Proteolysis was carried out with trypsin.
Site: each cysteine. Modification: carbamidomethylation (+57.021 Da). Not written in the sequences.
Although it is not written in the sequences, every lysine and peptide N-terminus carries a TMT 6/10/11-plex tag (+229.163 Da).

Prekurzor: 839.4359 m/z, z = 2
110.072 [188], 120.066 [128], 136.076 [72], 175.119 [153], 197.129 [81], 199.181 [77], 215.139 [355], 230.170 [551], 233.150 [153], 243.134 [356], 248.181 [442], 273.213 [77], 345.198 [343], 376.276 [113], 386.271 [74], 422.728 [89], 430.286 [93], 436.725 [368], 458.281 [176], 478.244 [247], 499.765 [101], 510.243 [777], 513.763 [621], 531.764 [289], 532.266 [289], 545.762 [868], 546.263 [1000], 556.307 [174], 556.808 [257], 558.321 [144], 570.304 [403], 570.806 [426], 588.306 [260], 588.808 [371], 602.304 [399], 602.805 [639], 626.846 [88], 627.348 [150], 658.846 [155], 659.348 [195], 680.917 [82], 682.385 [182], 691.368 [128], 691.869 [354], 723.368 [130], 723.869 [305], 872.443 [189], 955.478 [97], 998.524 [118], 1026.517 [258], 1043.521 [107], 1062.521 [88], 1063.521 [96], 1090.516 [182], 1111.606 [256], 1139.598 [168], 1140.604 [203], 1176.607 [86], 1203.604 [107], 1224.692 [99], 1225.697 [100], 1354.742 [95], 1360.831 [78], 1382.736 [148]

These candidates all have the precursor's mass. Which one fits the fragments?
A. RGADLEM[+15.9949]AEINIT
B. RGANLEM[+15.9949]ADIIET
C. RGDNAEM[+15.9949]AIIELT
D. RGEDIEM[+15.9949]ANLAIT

C
Matched b and y ions: 4 for A, 5 for B, 13 for C and 4 for D.

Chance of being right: 0.99
Marked peaks: 120.066 y1, 233.150 y2, 386.271 b1, 558.321 b3, 872.443 b6, 436.725 b6^2+, 510.243 b7^2+, 1090.516 b8, 545.762 b8^2+, 1203.604 b9, 602.304 b9^2+, 658.846 b10^2+, 723.368 b11^2+, 215.139 y2-H2O, 955.478 b7-CH4SO, 1026.517 b8-CH4SO, 1139.598 b9-CH4SO, 1062.521 a8, 230.170 tag ion, 546.263 b8^2+ isotope, 659.348 b10^2+ isotope, 1063.521 a8 isotope, 1140.604 b9-CH4SO isotope